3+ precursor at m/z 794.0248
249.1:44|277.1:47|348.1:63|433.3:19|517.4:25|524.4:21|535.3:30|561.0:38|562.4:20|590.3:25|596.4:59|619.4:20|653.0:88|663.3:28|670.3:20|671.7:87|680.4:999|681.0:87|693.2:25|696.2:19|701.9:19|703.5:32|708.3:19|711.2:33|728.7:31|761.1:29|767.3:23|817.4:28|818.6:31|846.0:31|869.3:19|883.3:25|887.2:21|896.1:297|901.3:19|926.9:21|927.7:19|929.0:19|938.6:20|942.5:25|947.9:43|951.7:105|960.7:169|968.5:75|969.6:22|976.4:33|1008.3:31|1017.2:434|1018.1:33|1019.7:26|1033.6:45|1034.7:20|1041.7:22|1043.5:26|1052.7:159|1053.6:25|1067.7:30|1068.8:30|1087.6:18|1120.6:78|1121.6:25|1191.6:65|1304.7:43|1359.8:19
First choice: YLALESM[Oxidation]C[Trioxidation]TLASSEFSHEAVK
Estimated probability: 85%
Lower-ranked matches: something else (15%)
Mods: oxidation on M7 and trioxidation on C8 | Elemental formula: C101H158N24O38S2 | Precursor error: -3.6 ppm | Measured neutral mass: 2379.053 Da | Order taken from the database: Y1-L2, S6-C8, S13-E14, F15-K21
Fragment matches:
249.1 → a2
277.1 → b2
348.1 → b3
517.4 → y9++
561.0 → y10++
590.3 → b5
596.4 → y11++
653.0 → y12++
703.5 → y13++
817.4 → y7
896.1 → y16++
951.7 → y17-H2O++
960.7 → y17++
1017.2 → y18++
1033.6 → y9
1034.7 → y9 isotope
1052.7 → y19++
1120.6 → y10
1121.6 → y10 isotope
1191.6 → y11
1304.7 → y12

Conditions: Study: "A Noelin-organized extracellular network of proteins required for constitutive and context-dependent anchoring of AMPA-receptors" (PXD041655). Organisms in this study: Mus musculus and Rattus norvegicus. Proteolytic enzyme: trypsin. Acquired with CID fragmentation. Fragment tolerance: 0.5 m/z.